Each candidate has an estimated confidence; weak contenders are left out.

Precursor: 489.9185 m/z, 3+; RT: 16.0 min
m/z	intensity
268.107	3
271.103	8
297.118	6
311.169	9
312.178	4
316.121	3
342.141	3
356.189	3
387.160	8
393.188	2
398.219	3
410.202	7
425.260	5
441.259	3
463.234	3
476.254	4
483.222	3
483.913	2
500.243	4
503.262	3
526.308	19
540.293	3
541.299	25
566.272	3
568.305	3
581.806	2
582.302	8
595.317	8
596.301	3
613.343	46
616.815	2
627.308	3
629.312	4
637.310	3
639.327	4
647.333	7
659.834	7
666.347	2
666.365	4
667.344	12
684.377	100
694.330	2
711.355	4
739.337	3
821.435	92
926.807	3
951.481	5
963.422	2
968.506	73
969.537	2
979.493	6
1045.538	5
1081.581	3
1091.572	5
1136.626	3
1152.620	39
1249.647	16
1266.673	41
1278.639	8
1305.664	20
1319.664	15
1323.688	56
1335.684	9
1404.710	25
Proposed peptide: [+57.0215]-SGNALFHASTLHR, probability 0.80
Annotation:
- y6, 684.377
- y7, 821.435
- y8, 968.506
- y12, 1323.688
- y5, 613.343
- y11, 1266.673
- y10, 1152.620
- y9++, 541.299
- y12-H2O, 1305.664
- y4, 526.308
- y11-NH3, 1249.647
- y6-NH3, 667.344
- b4, 387.160
- y3, 425.260
- y8-NH3, 951.481
- b5, 500.243
- y6-H2O, 666.365
- y2, 312.178
- b6-H2O, 629.312
- internal-GNAL, 356.189
- b3, 316.121
- internal-LFH, 398.219
- y9, 1081.581
- y10-NH3++, 568.305
- b5-NH3, 483.222
- p-H2O+++, 483.913

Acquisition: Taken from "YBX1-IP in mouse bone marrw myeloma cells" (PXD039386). The sample under study is from Mus musculus. Proteins interacting with YBX1 were immunoprecipitated from total lysate of mouse bone marrow myeloma cells using a YBX1 antibody and identified by mass spectrometry. Sample details: material: bone marrow myeloma cells; treatment: immunoprecipitation with anti-YBX1 antibody; extract: YBX1 immunoprecipitate, in-gel trypsin digest. Digestion protease: trypsin. The peptide ions were fragmented by CID; the mass spectrometer was Q Exactive HF.